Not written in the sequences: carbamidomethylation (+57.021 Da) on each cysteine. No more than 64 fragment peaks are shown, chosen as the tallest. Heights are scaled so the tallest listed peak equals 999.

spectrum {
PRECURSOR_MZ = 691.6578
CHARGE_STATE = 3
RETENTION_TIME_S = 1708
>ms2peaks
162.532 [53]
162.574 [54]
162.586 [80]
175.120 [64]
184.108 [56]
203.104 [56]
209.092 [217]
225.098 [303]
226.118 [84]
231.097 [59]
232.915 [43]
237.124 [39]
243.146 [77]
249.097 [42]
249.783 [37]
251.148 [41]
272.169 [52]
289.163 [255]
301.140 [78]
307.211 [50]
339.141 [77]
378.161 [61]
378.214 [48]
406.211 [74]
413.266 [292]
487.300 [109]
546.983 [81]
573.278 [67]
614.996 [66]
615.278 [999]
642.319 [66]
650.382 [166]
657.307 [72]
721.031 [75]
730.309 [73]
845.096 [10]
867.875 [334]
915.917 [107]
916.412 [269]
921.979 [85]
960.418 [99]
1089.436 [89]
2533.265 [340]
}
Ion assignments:
mz,ion
175.120,y1
289.163,y2
615.278,y5
730.309,y6
960.418,y8
1089.436,y9
915.917,y15 2+
243.146,b2
406.211,b3
226.118,b2-NH3
378.214,a3
Peptide matches:
1) NKYQLSIHETEDPNDNR (prob. 99%)
Modifications: none
Calculated monoisotopic mass: 2071.9559 Da
Share of listed intensity explained: 37%
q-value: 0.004
Protein: Sodium/potassium-transporting ATPase subunit alpha (LOC113060017, A0A6P6LIZ5)
Position in protein: 487-503
Observed mass: 2071.952 Da
Cleavage: one end was not made by the enzyme
Stretches of unproven order: N1-K2, Q4-H8, T10-E11, P13-D15

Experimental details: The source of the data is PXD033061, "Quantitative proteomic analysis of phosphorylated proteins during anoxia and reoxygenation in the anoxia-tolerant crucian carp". The origin of the sample is Carassius carassius. Recorded for this sample: material: brain; extract: phosphopeptides (TiO2 enrichment). The protease used was trypsin. Instrument of acquisition: Q Exactive.